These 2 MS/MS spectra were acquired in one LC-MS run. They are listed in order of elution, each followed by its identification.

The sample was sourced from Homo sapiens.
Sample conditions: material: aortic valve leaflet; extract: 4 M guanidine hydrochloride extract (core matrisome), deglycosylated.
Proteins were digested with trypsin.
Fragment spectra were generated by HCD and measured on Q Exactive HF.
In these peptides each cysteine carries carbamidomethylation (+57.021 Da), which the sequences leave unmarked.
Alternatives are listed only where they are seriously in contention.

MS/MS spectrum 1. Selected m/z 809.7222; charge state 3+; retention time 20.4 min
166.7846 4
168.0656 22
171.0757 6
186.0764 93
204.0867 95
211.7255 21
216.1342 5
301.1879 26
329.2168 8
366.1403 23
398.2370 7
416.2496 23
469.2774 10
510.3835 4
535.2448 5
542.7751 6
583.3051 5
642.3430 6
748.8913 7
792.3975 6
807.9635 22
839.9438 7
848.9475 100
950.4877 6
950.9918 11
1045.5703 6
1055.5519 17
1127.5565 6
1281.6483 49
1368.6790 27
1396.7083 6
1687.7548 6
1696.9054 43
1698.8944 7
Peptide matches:
* ISKSPEPTWTTPAPGK plus O-linked sugar of composition HexNAc2Hex2 (+730.264 Da), site not determined, 90%
Peaks accounted for: {"301.1879": "y3", "469.2774": "y5", "1055.5519": "y10", "1281.6483": "y12", "1368.6790": "y13", "748.8913": "y14^2+", "792.3975": "y15^2+", "329.2168": "b3", "416.2496": "b4", "642.3430": "b6", "1396.7083": "b13", "398.2370": "b4-H2O", "168.0656": "ox HexNAc-2H2O", "186.0764": "ox HexNAc-H2O", "204.0867": "ox HexNAc", "366.1403": "ox HexHexNAc", "848.9475": "Y0^2+", "950.4877": "Y1^2+", "1696.9054": "Y0", "216.1342": "internal SK", "950.9918": "Y1^2+ iso1"}

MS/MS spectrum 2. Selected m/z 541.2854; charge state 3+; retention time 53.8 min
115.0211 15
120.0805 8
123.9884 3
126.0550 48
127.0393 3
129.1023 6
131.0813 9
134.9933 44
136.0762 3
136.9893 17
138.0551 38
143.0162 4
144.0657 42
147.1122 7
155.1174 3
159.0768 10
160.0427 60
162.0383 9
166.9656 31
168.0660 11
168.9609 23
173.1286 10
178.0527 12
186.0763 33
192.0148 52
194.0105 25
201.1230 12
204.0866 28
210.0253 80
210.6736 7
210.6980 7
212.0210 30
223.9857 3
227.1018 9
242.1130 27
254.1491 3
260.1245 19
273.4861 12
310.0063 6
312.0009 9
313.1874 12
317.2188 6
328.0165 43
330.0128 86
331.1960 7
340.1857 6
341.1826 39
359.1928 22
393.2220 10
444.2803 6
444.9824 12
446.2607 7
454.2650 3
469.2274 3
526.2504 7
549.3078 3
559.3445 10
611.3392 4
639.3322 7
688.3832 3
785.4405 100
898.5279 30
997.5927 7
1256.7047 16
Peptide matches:
* SATVIPEIEGIK, carrying O-linked sugar of composition HexNAc1Hex1 (+365.132 Da) at an undetermined site, 90%
Peaks accounted for: {"147.1122": "y1", "317.2188": "y3", "446.2607": "y4", "559.3445": "y5", "688.3832": "y6", "785.4405": "y7", "393.2220": "y7^2+", "898.5279": "y8", "997.5927": "y9", "159.0768": "b2", "260.1245": "b3", "359.1928": "b4", "129.1023": "y1-H2O", "242.1130": "b3-H2O", "341.1826": "b4-H2O", "454.2650": "b5-H2O", "131.0813": "a2", "331.1960": "a4", "138.0551": "ox HexNAc fragment", "144.0657": "ox HexNAc fragment", "168.0660": "ox HexNAc-2H2O", "186.0763": "ox HexNAc-H2O", "204.0866": "ox HexNAc", "1256.7047": "Y0", "340.1857": "internal IPE", "469.2274": "internal PEIE", "526.2504": "internal PEIEG", "639.3322": "internal PEIEGI"}